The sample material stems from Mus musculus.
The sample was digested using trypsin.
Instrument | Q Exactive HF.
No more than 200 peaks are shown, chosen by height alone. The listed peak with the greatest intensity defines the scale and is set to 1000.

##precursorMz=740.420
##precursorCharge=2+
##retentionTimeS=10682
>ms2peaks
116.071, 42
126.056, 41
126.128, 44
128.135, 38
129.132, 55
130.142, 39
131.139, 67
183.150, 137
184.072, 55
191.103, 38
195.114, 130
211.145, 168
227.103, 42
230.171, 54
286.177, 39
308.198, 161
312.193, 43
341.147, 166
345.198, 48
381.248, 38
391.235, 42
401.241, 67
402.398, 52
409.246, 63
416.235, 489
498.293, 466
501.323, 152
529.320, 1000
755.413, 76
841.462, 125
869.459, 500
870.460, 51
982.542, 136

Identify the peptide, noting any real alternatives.
[TMT6plex]-DAIPENLPPLTA
Confidence: 99%

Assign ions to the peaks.
191.10 y_2, 401.24 y_4, 498.29 y_5, 345.20 b_1, 416.24 b_2, 529.32 b_3, 755.41 b_5, 869.46 b_6, 982.54 b_7, 286.18 y_3-H2O, 501.32 a_3, 841.46 a_6, 183.15 internal IP-CO, 195.11 internal PP, 211.15 internal IP, 227.10 internal PE, 308.20 internal LPP, 312.19 internal PLT, 341.15 internal PEN, 409.25 internal PPLT, 230.17 whole tag, 126.13 reporter, 128.14 reporter, 129.13 reporter, 130.14 reporter, 131.14 reporter, 870.46 b_6 13C